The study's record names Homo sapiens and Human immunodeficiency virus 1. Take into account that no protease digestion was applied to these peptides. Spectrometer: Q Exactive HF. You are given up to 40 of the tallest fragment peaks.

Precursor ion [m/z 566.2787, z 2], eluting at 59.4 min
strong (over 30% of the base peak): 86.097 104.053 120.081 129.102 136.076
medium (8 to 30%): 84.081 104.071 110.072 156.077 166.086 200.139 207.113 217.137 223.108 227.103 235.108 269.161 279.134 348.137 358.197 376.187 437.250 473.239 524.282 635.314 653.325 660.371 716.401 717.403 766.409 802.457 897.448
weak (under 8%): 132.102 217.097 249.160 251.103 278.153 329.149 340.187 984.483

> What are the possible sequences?
FSMLESPALH (prob. 0.99)

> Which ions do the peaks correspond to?
imm L/I 86.097
imm M 104.053
imm H 110.072
imm F 120.081
y1+ 156.077
a2+ 207.113
b2-H2O+ 217.097
b2+ 235.108
y2+ 269.161
b3-H2O+ 348.137
y4+ 437.250
y5+ 524.282
y6-H2O+ 635.314
y6+ 653.325
y7+ 766.409
y8+ 897.448
y9+ 984.483

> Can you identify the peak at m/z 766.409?
At m/z 766.409 the ion is y7+, which denotes the last 7 residues (LESPALH), charge 1+.

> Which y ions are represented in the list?
y1, y2, y4, y5, y6, y7, y8 and y9.

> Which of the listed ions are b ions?
b2.

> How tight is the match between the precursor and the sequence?
theoretical_mz=566.2788; error=-0.2 ppm.